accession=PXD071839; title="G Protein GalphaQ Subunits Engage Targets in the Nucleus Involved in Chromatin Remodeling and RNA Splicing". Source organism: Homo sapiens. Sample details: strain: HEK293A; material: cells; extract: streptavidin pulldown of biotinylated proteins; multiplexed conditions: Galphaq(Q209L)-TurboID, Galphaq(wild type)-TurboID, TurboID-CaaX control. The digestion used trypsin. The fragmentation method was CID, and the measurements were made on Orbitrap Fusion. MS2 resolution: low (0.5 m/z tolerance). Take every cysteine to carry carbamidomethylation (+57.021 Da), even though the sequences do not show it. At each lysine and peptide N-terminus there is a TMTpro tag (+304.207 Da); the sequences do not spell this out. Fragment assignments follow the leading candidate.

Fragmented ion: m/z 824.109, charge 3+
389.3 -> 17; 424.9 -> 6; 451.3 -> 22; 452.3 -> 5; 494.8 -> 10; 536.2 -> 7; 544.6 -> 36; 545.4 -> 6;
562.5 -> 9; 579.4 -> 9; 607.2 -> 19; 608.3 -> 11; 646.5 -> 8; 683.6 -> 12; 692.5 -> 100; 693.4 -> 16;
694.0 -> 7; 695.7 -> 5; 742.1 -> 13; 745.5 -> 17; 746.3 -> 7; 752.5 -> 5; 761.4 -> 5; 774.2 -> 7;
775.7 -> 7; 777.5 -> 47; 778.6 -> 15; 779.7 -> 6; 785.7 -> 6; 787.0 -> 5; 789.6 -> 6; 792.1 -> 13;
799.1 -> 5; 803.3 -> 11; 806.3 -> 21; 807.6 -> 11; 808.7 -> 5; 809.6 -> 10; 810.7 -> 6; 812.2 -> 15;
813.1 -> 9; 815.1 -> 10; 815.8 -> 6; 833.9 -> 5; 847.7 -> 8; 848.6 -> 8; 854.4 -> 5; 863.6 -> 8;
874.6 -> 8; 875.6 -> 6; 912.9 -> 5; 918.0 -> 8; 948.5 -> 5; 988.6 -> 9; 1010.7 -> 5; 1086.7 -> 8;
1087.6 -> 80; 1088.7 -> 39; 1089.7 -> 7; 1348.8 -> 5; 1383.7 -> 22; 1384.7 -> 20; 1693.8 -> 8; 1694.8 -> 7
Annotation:
389.3	y4 2+
424.9	y5 2+
451.3	y1
452.3	y1 M+1
494.8	b6 2+
544.6	b7 2+
562.5	y7 2+ or y2-NH3
579.4	y2
646.5	b3
692.5	y9 2+
742.1	y10 2+
745.5	b4
746.3	b4 M+1
777.5	y4
778.6	y4 M+1
799.1	y11 2+
812.2	b11 2+
847.7	b12 2+
848.6	y5
854.4	y12-H2O 2+
863.6	y12 2+
874.6	b5
875.6	b5 M+1
912.9	y13 2+
988.6	b6
1010.7	b15 2+
1087.6	b7
1088.7	b7 M+1
1383.7	y9
1384.7	y9 M+1
1693.8	b12
1694.8	b12 M+1
Ranking:
1) DLLVENVPYCDAPTQK (confidence 99%)
Molecular formula: C97[13C]14H178N22[15N]4O34S; Theoretical neutral mass: 2469.3071 Da; Intensity explained: 68%; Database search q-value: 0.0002; Protein: Complex III assembly factor LYRM7 (LYRM7, Q5U5X0); Organism: Homo sapiens; Neutral mass: 2469.305 Da; Order not fixed by the main ion series: D1-L3, P8-D11, P13-T14